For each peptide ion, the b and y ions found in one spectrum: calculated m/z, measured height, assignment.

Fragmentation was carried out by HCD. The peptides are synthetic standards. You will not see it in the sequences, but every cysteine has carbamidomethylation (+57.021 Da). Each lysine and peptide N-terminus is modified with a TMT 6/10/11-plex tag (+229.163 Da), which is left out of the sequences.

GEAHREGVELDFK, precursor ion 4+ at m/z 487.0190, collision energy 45
260.815 | 1 <b5+++>
262.176 | 3 <y2++>
287.192 | 8 <b1>
303.830 | 2 <b6+++>
312.669 | 4 <b4++>
322.837 | 8 <b7+++>
376.276 | 100 <y1>
390.719 | 13 <b5++>
416.234 | 25 <b2>
441.249 | 8 <y9+++>
455.241 | 9 <b6++>
483.751 | 40 <b7++>
487.271 | 20 <b3>
523.344 | 48 <y2>
533.286 | 21 <b8++>
583.319 | 3 <y8++>
597.807 | 28 <b9++>
624.330 | 11 <b4>
638.371 | 24 <y3>
711.862 | 3 <b11++>
966.495 | 2 <b7>

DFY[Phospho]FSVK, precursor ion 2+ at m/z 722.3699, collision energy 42
345.197 | 96 <b1>
376.276 | 100 <y1>
475.344 | 22 <y2>
492.266 | 41 <b2>
562.376 | 31 <y3>
709.445 | 21 <y4>
735.295 | 29 <b3>
882.364 | 10 <b4>
969.396 | 7 <b5>
1068.464 | 3 <b6>
1099.543 | 7 <y6>

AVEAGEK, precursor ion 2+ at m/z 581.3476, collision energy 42
301.207 | 100 <b1>
376.276 | 74 <y1>
400.276 | 56 <b2>
505.318 | 10 <y2>
529.318 | 73 <b3>
562.340 | 37 <y3>
600.355 | 40 <b4>
633.377 | 62 <y4>
657.377 | 11 <b5>
762.419 | 38 <y5>
786.419 | 33 <b6>
861.488 | 30 <y6>